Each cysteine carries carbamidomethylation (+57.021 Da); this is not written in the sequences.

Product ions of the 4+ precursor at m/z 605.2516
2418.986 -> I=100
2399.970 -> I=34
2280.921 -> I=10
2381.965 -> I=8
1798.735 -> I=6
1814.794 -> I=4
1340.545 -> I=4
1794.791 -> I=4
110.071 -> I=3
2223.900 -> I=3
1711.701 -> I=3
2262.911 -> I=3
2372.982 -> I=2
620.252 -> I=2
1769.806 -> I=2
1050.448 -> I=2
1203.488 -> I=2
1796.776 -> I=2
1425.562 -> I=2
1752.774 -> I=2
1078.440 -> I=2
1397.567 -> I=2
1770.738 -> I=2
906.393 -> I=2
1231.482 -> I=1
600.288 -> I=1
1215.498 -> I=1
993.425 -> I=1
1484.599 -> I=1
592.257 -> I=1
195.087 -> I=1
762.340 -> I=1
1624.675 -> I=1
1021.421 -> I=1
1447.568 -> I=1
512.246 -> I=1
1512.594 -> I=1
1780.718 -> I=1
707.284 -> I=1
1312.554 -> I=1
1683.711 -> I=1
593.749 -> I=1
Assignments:
  110.071 immonium H
  195.087 b(2)
  512.246 y(4)
  592.257 a(7)
  620.252 b(7)
  707.284 b(8)
  762.340 y(6)
  906.393 y(8)
  1021.421 y(9)
  1078.440 y(10)
  1203.488 b(13)
  1215.498 y(11)
  1312.554 a(14)
  1340.545 b(14)
  1397.567 b(15)
  1484.599 a(16)
  1512.594 b(16)
  1624.675 y(15)
  1711.701 y(16)
  1780.718 y(17)-H2O
  1798.735 y(17)
  2223.900 y(22)
  2262.911 y(23)-H2O
  2280.921 y(23)
Proposed peptide: HGSGSGHSSSHGQHGS(fo)GSSYSYSR [35%]
Neutral mass: 2416.977 Da

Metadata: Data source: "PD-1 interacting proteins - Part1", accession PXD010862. The biological source of the sample is Mus musculus. Conditions of this sample: material: CD4+ effector T cells; extract: Strep-Tactin affinity purification of PD-1 complexes. The protease here was trypsin. Spectra from Orbitrap Fusion Lumos. Fragment peaks have been charge-reduced to 1+ wherever their charge could be determined.